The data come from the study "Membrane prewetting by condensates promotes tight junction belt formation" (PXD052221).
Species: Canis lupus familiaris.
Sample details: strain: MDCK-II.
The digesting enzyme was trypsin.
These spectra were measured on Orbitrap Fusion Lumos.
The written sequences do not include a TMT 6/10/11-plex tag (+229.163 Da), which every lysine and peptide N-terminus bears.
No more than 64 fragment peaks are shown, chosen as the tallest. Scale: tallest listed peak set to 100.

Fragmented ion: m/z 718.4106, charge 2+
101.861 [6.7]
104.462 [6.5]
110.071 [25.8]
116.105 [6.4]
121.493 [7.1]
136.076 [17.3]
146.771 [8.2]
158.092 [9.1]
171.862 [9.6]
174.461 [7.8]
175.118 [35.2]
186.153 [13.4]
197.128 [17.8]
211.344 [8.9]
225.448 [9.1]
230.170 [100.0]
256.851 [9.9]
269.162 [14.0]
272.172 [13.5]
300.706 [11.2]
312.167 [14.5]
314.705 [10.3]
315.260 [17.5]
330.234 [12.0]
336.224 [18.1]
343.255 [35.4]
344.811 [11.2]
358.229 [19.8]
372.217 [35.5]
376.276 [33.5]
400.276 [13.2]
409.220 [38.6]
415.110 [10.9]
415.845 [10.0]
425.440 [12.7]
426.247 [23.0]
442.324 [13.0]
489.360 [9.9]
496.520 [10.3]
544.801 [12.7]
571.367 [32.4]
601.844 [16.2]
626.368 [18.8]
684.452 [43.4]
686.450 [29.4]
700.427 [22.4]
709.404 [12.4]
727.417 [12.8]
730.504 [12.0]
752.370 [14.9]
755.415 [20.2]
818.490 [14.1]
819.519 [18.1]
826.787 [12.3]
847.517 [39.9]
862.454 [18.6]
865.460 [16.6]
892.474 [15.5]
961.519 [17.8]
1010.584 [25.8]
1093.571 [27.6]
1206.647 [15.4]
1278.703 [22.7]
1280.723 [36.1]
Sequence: LVELYYPPGR (very strong, 99%)
Formula: C66[13C]4H107N14[15N]O17; Intensity explained: 44%; Bonds covered: 7 of 9; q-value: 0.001
Annotation: 175.118 (y(1)); 426.247 (y(4)); 752.370 (y(6)); 865.460 (y(7)); 1093.571 (y(9)); 343.255 (b(1)); 442.324 (b(2)); 571.367 (b(3)); 684.452 (b(4)); 847.517 (b(5)); 1010.584 (b(6)); 158.092 (y(1)-17); 312.167 (y(3)-17); 409.220 (y(4)-17); 315.260 (a(1)); 819.519 (a(5)); 709.404 (p-18^2); 136.076 (imm Y); 230.170 (tag ion)